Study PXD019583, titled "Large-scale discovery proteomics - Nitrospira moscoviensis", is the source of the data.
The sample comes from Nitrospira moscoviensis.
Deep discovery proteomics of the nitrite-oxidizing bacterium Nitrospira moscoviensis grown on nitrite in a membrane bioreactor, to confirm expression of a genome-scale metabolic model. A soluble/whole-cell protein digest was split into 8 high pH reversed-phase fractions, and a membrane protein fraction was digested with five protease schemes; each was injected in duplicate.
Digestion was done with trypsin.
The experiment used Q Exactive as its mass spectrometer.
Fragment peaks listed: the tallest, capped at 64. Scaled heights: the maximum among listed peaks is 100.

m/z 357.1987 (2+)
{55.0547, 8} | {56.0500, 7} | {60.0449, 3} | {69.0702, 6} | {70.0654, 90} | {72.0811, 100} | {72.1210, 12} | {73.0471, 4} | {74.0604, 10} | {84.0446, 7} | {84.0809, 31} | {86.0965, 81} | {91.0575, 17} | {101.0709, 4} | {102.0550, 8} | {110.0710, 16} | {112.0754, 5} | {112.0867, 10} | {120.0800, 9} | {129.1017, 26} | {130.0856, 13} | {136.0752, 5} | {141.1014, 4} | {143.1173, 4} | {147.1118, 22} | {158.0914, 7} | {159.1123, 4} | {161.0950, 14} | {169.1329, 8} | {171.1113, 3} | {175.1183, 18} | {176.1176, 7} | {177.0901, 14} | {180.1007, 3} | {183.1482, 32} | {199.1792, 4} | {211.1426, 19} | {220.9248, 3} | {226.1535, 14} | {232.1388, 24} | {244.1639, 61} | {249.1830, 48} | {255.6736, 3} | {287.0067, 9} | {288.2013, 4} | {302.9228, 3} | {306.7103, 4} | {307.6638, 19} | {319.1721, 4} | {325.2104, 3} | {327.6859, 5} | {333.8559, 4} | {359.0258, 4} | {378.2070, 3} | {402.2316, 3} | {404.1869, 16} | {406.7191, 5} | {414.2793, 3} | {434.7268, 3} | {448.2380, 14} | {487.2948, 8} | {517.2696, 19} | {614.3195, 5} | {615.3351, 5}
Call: VPLGDGR
Confidence: 0.98
Modifications: none
Chemical formula: C30H52N10O10
Explained intensity: 49%
Protein's organism: Nitrospira moscoviensis
Precursor neutral mass: 712.383 Da
Marked peaks:
imm P	70.0654
imm V	72.0811
imm L/I	86.0965
imm R-NH3	112.0867
internal-LG-CO	143.1173
y1-NH3	158.0914
a2	169.1329
internal-LG	171.1113
y1	175.1183
internal-PL-CO	183.1482
internal-PL	211.1426
y2	232.1388
y6²⁺	307.6638
y4	404.1869
y5	517.2696
y6	614.3195